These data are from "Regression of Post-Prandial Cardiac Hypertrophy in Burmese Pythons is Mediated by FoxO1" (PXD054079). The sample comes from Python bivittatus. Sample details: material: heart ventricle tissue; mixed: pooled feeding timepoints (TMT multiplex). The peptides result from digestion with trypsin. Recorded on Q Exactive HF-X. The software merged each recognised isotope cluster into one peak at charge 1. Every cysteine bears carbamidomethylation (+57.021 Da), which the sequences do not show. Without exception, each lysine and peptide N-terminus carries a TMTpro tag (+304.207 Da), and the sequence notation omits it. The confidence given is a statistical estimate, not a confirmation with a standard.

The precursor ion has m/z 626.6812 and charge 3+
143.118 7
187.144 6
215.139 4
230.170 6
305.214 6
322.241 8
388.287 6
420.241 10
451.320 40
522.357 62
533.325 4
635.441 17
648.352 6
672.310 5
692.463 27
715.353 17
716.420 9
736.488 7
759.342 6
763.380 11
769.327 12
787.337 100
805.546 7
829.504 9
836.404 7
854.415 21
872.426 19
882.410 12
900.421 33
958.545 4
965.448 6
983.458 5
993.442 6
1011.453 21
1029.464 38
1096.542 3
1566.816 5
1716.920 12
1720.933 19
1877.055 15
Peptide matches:
1. DIDDLEITLAK + an aluminium ion in place of three protons (+23.958 Da) (site open), tentative
2. DIDDLELTLAK plus an aluminium ion in place of three protons (+23.958 Da), site not determined, tentative
These differ only by I and L, which have the same mass.
Observed mass: 1877.022 Da
Annotation (best match):
143.118 7 ?
187.144 6 IT-CO internal
215.139 4 IT internal
230.170 6 ?
305.214 6 tag ion
322.241 8 ?
388.287 6 ?
420.241 10 b1
451.320 40 y1
522.357 62 y2
533.325 4 b2
635.441 17 y3
648.352 6 ?
672.310 5 b3
692.463 27 ?
715.353 17 ?
716.420 9 ?
736.488 7 y4
759.342 6 a4
763.380 11 ?
769.327 12 b4-H2O
787.337 100 b4
805.546 7 ?
829.504 9 ?
836.404 7 ?
854.415 21 ?
872.426 19 a5
882.410 12 b5-H2O
900.421 33 b5
958.545 4 ?
965.448 6 ?
983.458 5 ?
993.442 6 ?
1011.453 21 b6-H2O
1029.464 38 b6
1096.542 3 ?
1566.816 5 ?
1716.920 12 ?
1720.933 19 ?
1877.055 15 ?